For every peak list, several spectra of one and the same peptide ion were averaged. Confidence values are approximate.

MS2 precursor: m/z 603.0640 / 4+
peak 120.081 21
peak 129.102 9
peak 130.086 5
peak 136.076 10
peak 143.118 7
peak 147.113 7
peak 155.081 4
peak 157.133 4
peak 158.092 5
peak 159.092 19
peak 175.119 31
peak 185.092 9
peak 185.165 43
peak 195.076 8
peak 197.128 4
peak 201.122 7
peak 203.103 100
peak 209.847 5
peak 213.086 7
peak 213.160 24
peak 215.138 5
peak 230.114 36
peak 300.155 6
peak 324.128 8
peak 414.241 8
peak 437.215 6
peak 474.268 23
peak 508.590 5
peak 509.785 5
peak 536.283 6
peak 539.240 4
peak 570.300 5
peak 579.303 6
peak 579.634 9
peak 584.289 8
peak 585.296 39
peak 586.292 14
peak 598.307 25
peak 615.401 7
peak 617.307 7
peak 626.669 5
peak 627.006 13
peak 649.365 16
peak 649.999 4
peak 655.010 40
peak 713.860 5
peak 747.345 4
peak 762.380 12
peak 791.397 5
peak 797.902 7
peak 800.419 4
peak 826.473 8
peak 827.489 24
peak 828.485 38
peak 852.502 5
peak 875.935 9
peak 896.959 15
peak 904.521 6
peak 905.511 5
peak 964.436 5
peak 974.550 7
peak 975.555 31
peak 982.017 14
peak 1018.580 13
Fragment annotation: {"185.092": "y2-H2O", "185.165": "a2", "203.103": "y2", "213.160": "b2", "324.128": "int. ADH", "437.215": "int. ADHL", "509.785": "b10 2+", "536.283": "b5", "579.303": "b17 3+", "579.634": "b17 3+ iso1", "598.307": "b18 3+", "649.365": "b6", "655.010": "b20 3+", "791.397": "b16-NH3 2+", "896.959": "b18 2+", "904.521": "b9", "905.511": "b9 iso1", "982.017": "b20 2+", "1018.580": "b10"}
Putative peptide: LVADHLIAANLAGHDSHGIGMIPS
Est. probability: 0.90
Modifications: none | Elemental formula: C105H169N31O32S | Intensity explained: 41% | Backbone bonds with an ion: 9 of 23 | Protein: Hydroxycarboxylate dehydrogenase B (hcxB, P30178) | Protein positions: 32-55 | Protein's organism: Escherichia coli

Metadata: Sample origin: Escherichia coli. Fragmentation technique: HCD.